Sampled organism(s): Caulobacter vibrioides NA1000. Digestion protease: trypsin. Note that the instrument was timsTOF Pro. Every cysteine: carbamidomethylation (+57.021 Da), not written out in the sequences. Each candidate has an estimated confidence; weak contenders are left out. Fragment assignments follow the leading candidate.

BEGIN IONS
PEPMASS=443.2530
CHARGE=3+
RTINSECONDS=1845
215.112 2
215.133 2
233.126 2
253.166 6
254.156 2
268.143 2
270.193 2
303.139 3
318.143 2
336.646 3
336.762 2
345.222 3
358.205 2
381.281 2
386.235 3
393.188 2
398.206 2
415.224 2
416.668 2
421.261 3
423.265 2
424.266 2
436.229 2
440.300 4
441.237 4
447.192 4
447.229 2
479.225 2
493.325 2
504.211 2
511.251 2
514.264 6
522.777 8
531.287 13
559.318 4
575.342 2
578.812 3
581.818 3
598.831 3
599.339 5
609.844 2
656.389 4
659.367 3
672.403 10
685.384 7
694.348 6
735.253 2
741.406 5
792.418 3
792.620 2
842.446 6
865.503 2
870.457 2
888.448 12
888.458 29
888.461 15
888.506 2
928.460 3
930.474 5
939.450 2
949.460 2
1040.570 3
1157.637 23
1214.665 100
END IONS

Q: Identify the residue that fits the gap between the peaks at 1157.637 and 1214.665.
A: They sit 57.028 apart, and that matches glycine (G) (residue mass 57.021).

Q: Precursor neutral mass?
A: 1326.737 Da, calculated as (m/z − 1.00728) × 3.

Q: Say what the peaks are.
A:
ion	m/z
y3	345.222
y5	531.287
y6	694.348
y8	888.458
y9²⁺	522.777
y10	1157.637
y11	1214.665
b4	440.300
b10	1040.570
y2-H2O	270.193
y5-NH3	514.264
y8-H2O	870.457
y11-H2O²⁺	598.831
b4-NH3	423.265
internal PYG	318.143
internal GLRP	424.266
internal PYGEG	504.211

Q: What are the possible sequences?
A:
- LGLRPPYGEGIR [99%]

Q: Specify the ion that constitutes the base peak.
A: Ion: y11. m/z: 1214.665. Corresponds to the last 11 residues (GLRPPYGEGIR), charge 1+.